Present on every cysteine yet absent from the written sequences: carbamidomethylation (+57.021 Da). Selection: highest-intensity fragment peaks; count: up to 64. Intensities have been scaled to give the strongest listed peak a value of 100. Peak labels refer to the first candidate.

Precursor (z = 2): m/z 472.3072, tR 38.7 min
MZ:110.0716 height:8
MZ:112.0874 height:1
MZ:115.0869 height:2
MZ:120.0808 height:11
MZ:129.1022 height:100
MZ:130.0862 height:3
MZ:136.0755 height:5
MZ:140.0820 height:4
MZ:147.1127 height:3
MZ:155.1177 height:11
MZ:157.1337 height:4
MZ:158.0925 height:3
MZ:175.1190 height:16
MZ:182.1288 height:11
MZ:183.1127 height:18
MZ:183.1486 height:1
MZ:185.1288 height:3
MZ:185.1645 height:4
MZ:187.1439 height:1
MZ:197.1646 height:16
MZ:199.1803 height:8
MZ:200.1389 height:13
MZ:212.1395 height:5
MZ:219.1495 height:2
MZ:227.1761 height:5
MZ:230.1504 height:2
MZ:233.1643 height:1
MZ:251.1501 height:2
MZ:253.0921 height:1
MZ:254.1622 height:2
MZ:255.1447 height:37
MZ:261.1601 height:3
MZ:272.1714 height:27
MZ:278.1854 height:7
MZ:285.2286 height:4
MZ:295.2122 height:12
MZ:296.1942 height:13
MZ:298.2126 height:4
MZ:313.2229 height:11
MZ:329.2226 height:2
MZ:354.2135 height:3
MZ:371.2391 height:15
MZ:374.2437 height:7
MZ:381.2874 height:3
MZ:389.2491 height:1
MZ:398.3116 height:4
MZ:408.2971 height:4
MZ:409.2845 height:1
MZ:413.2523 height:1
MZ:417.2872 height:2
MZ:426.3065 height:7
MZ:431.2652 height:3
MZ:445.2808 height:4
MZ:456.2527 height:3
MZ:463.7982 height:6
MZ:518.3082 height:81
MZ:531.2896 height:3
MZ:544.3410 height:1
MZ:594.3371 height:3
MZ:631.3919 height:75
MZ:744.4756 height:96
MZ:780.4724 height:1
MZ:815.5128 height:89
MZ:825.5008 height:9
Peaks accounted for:
m/z 112.0874: imm R-NH3
m/z 120.0808: imm F
m/z 157.1337: internal AI-CO
m/z 158.0925: y1-NH3
m/z 175.1190: y1
m/z 182.1288: b2-H2O
m/z 183.1127: b2-NH3
m/z 185.1288: internal AI
m/z 199.1803: internal IL-CO
m/z 200.1389: b2
m/z 227.1761: internal IL
m/z 233.1643: internal LF-CO
m/z 254.1622: y2-H2O
m/z 255.1447: y2-NH3
m/z 261.1601: internal LF
m/z 272.1714: y2
m/z 278.1854: b5-H2O^2
m/z 285.2286: a3
m/z 295.2122: b3-H2O
m/z 296.1942: b3-NH3
m/z 298.2126: internal AIL
m/z 313.2229: b3
m/z 354.2135: y3-NH3
m/z 371.2391: y3
m/z 374.2437: internal ILF
m/z 398.3116: a4
m/z 408.2971: b4-H2O
m/z 409.2845: b4-NH3
m/z 426.3065: b4
m/z 445.2808: internal AILF
m/z 463.7982: precursor-NH3^2
m/z 518.3082: y4
m/z 631.3919: y5
m/z 744.4756: y6
m/z 815.5128: y7
Shortlist:
1) KAILFVPR | almost certain, 99%
PTMs: none; Elemental formula: C46H78N12O9; Calculated monoisotopic mass: 942.6015 Da; Matched intensity: 75%; Protein: Xaa-Pro aminopeptidase 3 (XPNPEP3, Q9NQH7); Protein positions: 148-155; Precursor neutral mass: 942.600 Da

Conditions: The sample was taken from Homo sapiens. Ions fragmented via HCD.